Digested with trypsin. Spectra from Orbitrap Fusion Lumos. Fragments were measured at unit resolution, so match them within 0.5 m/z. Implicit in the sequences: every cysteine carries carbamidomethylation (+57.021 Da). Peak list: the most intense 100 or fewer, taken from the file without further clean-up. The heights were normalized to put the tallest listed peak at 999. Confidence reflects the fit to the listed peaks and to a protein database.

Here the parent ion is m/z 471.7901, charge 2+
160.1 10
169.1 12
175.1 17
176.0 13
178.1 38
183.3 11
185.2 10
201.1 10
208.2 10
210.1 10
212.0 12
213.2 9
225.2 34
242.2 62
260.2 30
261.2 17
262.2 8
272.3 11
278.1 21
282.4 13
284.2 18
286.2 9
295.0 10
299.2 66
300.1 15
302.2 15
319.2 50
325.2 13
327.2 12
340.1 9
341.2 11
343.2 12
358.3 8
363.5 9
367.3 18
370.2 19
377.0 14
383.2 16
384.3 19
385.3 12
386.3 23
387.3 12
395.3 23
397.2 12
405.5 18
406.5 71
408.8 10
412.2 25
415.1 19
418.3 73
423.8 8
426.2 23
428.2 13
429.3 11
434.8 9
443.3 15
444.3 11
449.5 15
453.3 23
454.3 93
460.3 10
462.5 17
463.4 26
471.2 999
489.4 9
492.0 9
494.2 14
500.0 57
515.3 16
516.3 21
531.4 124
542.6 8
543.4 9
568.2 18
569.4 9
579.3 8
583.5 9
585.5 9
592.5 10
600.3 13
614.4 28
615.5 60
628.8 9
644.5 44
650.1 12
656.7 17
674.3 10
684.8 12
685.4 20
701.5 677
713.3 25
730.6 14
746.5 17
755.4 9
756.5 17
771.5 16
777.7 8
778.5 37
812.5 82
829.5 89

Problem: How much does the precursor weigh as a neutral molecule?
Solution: 941.566 Da, from (m/z − 1.00728) × 2.

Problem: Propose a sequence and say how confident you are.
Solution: LQGLLVGSR
Confidence: firm
Alternative assignments: nothing close

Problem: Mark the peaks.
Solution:
175.1	y1
225.2	b2-NH3
242.2	b2
299.2	b3
302.2	y3-NH3
319.2	y3
384.3	a4
395.3	b4-NH3
406.5	y8-H2O++
412.2	b4
418.3	y4
531.4	y5
644.5	y6
701.5	y7
812.5	y8-NH3
829.5	y8

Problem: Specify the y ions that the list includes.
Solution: y1, y3, y4, y5, y6, y7 and y8.

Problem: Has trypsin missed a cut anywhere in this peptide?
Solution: Count: 0.

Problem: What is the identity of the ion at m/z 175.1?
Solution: The identity of the m/z 175.1 peak is y1: the last residue (R), charge 1+.

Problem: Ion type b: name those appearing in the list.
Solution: b2, b3 and b4.